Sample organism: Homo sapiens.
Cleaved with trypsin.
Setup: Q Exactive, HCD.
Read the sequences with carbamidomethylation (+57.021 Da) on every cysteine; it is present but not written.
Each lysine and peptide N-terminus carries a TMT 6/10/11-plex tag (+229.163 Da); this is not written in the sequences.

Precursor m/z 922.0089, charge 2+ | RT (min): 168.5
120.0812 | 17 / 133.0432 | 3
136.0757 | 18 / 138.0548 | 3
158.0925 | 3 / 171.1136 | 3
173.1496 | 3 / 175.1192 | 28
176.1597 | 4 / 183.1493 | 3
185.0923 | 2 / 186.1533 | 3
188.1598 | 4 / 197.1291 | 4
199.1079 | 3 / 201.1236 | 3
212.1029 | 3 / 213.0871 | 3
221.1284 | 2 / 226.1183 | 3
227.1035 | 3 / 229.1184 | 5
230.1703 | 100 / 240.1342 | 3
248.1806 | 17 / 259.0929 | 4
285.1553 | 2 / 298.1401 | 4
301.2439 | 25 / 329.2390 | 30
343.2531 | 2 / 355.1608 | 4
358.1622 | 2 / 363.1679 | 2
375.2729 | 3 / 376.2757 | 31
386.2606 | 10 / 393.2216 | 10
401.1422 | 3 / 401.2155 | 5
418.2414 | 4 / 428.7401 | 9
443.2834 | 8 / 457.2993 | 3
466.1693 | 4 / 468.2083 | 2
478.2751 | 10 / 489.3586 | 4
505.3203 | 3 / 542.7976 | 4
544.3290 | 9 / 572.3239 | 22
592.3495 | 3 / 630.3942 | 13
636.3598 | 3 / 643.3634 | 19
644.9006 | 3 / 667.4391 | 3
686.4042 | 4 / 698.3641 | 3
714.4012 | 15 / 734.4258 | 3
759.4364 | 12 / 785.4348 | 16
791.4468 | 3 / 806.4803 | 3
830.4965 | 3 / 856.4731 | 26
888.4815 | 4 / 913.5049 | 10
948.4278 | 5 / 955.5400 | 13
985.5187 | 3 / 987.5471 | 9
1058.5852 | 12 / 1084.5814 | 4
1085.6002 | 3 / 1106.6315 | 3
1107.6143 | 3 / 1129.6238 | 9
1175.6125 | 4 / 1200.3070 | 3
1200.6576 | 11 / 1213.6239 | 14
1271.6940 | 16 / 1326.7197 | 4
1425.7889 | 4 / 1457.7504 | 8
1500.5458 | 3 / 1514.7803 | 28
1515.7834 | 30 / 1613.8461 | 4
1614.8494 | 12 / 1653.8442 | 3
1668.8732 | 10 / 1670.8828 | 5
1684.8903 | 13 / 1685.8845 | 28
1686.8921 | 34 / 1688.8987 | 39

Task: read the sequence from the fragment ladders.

The precursor ion (m/z 922.0089, charge 2+) has a neutral mass of 1842.003 Da.

y ions in order from the C-terminus, measured from water plus a proton (19.018):
y1 175.1192: +156.1014 = R
y ion 418.2414: +243.1222 = a gap consistent with R + S
y ion 630.3942: +212.1528 = a gap consistent with L/I + V
y ion 759.4364: +129.0422 = E
y ion 888.4815: +129.0451 = E
y ion 987.5471: +99.0656 = V
y ion 1058.5852: +71.0381 = A
y ion 1129.6238: +71.0386 = A
y ion 1200.6576: +71.0338 = A
y ion 1271.6940: +71.0364 = A
y ion 1457.7504: +186.0564 = a gap consistent with A + D, or E + G
y ion 1514.7803: +57.0299 = G
What is left from the last y ion to MH+: 328.23 = V with the terminal +229.16

Series: b; read from: N-terminus; start: a proton (1.007):
b1 329.2390: +328.2317 = V with the terminal +229.16
b2 386.2606: +57.0216 = G
b3 443.2834: +57.0228 = G
b4 572.3239: +129.0405 = E
b5 643.3634: +71.0395 = A
b6 714.4012: +71.0378 = A
b7 785.4348: +71.0336 = A
b8 856.4731: +71.0383 = A
b9 955.5400: +99.0669 = V
b10 1084.5814: +129.0414 = E
b11 1213.6239: +129.0425 = E
b12 1326.7197: +113.0958 = L/I
b13 1425.7889: +99.0692 = V

That gives VGGEAAAAVEELV<243.1222>R; these steps do not settle the rest. Any L could be I.

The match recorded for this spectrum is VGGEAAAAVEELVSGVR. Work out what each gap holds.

243.1222 = SGV (calculated 243.122)
Whole peptide: calculated 1842.005 Da, measured 1842.003.

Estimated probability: 99%
Fragment ions: {"175.1192": "y1", "418.2414": "y4", "630.3942": "y6", "759.4364": "y7", "888.4815": "y8", "987.5471": "y9", "1058.5852": "y10", "1129.6238": "y11", "1200.6576": "y12", "1271.6940": "y13", "636.3598": "y13 2+", "1457.7504": "y15", "1514.7803": "y16", "329.2390": "b1", "386.2606": "b2", "443.2834": "b3", "572.3239": "b4", "643.3634": "b5", "714.4012": "b6", "785.4348": "b7", "856.4731": "b8", "955.5400": "b9", "1084.5814": "b10", "1213.6239": "b11", "1326.7197": "b12", "1425.7889": "b13", "158.0925": "y1-NH3", "401.2155": "y4-NH3", "301.2439": "a1", "544.3290": "a4", "686.4042": "a6", "913.5049": "precursor-NH3 2+", "171.1136": "AV internal", "201.1236": "VE-CO internal", "229.1184": "VE internal", "259.0929": "EE internal", "285.1553": "AAAA internal", "358.1622": "VEE internal", "230.1703": "cleaved tag", "1515.7834": "y16 isotope"}